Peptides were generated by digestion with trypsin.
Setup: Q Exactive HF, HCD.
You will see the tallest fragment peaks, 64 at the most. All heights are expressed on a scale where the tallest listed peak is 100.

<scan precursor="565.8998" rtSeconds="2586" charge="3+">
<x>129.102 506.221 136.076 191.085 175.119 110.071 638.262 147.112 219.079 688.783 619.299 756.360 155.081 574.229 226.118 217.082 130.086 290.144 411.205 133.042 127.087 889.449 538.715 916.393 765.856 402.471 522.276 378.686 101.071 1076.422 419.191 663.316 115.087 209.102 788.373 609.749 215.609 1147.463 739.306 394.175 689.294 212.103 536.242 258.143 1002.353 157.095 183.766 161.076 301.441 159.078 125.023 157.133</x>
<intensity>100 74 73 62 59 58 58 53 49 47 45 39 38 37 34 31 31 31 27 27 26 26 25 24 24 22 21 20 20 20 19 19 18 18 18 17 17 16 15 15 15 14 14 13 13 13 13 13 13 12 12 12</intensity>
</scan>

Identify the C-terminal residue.
It is arginine (R).

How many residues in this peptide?
The peptide has 15 residues.

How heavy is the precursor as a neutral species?
Result 1694.678 Da; calc: (m/z − 1.00728) × 3.

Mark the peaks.
175.119 (y1) | 290.144 (y2) | 419.191 (y3) | 506.221 (y4) | 619.299 (y5) | 756.360 (y6) | 378.686 (y6^2+) | 916.393 (y7) | 1076.422 (y8) | 538.715 (y8^2+) | 1147.463 (y9) | 574.229 (y9^2+) | 609.749 (y10^2+) | 638.262 (y11^2+) | 688.783 (y12^2+) | 739.306 (y13^2+) | 219.079 (b2) | 155.081 (b2-CH4SO) | 191.085 (a2) | 159.078 (internal TG) | 217.082 (internal SE) | 110.071 (imm. H) | 133.042 (imm. C(cam))

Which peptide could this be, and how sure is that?
M[+15.9949]ATTGAAC[+57.0215]C[+57.0215]HLSEDR - 99%

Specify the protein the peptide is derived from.
Alpha-fetoprotein (AFP, Q8MJ76), residues 455 to 469; it is shared, with other genes numbering 1.

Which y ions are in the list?
y1, y2, y3, y4, y5, y6, y7, y8, y9, y10, y11, y12 and y13.

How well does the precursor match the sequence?
The m/z should be 565.9010 in theory, so the error is -2.1 ppm.

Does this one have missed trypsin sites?
Missed cleavages: none.